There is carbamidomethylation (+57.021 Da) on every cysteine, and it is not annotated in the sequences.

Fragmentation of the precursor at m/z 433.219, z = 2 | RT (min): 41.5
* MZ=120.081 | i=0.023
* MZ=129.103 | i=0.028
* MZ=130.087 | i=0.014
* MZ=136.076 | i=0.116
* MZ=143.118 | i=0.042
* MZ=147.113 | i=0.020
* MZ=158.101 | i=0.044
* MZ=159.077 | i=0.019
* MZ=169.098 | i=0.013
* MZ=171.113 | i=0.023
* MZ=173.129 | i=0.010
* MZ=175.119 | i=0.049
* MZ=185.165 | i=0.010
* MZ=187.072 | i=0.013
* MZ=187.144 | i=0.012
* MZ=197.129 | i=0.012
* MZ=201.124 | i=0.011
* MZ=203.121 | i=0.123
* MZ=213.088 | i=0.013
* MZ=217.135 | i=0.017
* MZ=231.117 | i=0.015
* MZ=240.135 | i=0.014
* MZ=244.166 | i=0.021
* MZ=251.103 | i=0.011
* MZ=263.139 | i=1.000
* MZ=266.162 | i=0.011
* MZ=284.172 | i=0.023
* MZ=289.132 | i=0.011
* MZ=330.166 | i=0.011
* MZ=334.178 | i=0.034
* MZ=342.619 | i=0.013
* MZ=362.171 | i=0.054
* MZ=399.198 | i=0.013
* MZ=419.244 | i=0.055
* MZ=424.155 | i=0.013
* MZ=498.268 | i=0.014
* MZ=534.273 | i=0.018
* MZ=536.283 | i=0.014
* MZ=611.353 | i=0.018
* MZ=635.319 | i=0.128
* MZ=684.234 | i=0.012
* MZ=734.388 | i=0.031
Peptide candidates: {"MVTDLMR": "99%"}
Mods: none
Molecular formula: C35H64N10O11S2
Bond coverage: 5 of 6
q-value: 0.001
Neutral mass: 864.423 Da
Residues the ladder does not order: L5-M6
Matched peaks:
635.319	y5
203.121	a2
419.244	y3
175.119	y1
734.388	y6
534.273	y4
231.117	b2
289.132	y2-NH3

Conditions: Sample species: Moorella thermoacetica ATCC 39073. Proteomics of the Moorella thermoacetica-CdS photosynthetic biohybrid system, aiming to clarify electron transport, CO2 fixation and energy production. Sample details: strain: ATCC 39073. Protease used: trypsin. The peptide ions were fragmented by HCD; the mass spectrometer was Orbitrap Fusion Lumos.